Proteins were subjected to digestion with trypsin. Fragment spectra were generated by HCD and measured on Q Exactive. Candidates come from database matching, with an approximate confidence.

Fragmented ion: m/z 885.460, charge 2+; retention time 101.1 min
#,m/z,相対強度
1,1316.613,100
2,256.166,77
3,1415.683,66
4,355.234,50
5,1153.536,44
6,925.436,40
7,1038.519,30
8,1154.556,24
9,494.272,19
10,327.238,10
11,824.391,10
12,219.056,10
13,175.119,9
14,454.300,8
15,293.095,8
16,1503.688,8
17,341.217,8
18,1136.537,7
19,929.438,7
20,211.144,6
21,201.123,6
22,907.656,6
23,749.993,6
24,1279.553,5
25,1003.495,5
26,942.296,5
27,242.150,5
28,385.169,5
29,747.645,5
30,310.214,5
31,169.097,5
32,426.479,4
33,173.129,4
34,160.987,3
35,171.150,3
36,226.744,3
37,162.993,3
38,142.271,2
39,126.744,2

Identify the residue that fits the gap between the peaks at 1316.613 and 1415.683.
The gap amounts to 99.070; the matching residue is valine (V) at residue mass 99.068.

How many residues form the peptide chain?
Number of residues: 16.

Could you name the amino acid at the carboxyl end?
Arginine (R).

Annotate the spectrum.
175.119: y1
256.166: b3
327.238: a4
355.234: b4
454.300: b5
494.272: y4
824.391: y7
925.436: y8
1038.519: y9
1316.613: y11
1415.683: y12

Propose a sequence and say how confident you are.
AAIVVYDITNTDTFAR - confident, 99%

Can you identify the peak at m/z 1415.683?
At m/z 1415.683 the ion is y12, which denotes the last 12 residues (VYDITNTDTFAR), charge 1+.

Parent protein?
Ras-related protein Rab-5C (Rab5c, P35278), residues 96 to 111.

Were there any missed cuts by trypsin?
No, none.